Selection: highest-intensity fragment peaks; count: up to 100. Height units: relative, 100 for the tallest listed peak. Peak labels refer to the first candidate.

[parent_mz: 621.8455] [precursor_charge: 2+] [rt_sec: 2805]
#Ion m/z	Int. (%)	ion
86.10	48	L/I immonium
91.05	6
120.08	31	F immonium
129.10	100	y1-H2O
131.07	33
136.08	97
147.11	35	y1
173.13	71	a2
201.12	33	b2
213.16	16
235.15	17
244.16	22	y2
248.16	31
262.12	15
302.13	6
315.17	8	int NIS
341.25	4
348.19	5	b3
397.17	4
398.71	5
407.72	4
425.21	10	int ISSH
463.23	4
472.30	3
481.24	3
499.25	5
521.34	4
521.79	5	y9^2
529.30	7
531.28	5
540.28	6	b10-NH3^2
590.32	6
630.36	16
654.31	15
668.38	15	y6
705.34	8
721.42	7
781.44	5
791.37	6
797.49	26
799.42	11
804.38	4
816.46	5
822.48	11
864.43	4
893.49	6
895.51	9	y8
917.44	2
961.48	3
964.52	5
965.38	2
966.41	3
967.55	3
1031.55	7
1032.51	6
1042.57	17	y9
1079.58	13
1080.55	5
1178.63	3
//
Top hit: TVFNISSHLPK (strong, 95%)
Precursor mass error: -0.3 ppm | Bonds covered: 5 of 10 | Measured neutral mass: 1241.676 Da | Order taken from the database: T1-V2, N4-I5, S6-L9
Likely co-fragmented peptide: KVIMSAPPKDDTPIYVMGINHHQYDTK (5+), giving y2 248.16, b3 341.25, b4 472.30, y5 654.31, y6 791.37

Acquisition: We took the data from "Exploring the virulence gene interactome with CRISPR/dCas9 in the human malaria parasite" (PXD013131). Source species: Plasmodium falciparum 3D7. Experimental condition: strain: 3D7. Enzyme used for proteolysis: trypsin. Mass spectrometer: Q Exactive HF-X. Fragmentation method: HCD.